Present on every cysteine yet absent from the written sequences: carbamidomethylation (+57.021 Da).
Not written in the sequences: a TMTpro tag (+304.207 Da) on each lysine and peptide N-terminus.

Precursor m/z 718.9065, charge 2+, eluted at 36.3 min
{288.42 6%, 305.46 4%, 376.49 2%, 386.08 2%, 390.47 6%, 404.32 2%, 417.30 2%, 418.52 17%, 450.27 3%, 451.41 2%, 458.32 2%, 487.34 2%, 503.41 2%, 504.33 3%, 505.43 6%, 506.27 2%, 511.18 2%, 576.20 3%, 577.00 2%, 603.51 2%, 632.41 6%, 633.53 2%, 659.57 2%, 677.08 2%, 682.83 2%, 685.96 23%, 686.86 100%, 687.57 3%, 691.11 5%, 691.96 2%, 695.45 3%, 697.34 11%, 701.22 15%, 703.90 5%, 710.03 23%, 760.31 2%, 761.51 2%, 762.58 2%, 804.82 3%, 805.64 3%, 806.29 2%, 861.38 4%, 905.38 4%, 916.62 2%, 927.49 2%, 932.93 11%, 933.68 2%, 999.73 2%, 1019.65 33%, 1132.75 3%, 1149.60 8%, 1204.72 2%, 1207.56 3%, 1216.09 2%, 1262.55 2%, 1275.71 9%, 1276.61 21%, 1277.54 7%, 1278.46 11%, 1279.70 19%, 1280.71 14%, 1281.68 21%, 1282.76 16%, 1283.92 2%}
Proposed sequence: LSATQQSELR
Assignment confidence: 99%
Mods: only the fixed ones
Error: +2.0 ppm
Intensity explained: 25%
Bond coverage: 6 of 9
Order not fixed by the main ion series: A3-Q5, L9-R10
What each peak is:
- y2, 288.42
- y3, 417.30
- y4, 504.33
- y5, 632.41
- y9, 1019.65
- b1, 418.52
- b2, 505.43
- b5, 805.64
- b8, 1149.60
- b4-18, 659.57
- b6-17, 916.62
- b8-17, 1132.75
- a1, 390.47
- p-18^2+, 710.03
- b2 isotope, 506.27
- y5 isotope, 633.53

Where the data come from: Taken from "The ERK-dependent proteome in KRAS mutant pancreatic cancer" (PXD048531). Sample from Homo sapiens. Experimental condition: material: cultured cells; health: pancreatic ductal adenocarcinoma (KRAS mutant); extract: total peptides (global proteome); multiplexed conditions: SCH772984 1 uM vs vehicle (DMSO), 1 h and 24 h; fraction: 16. Digestion protease: trypsin. Measured on Orbitrap Fusion Lumos (CID). The fragment scans are low resolution (about ±0.5 m/z).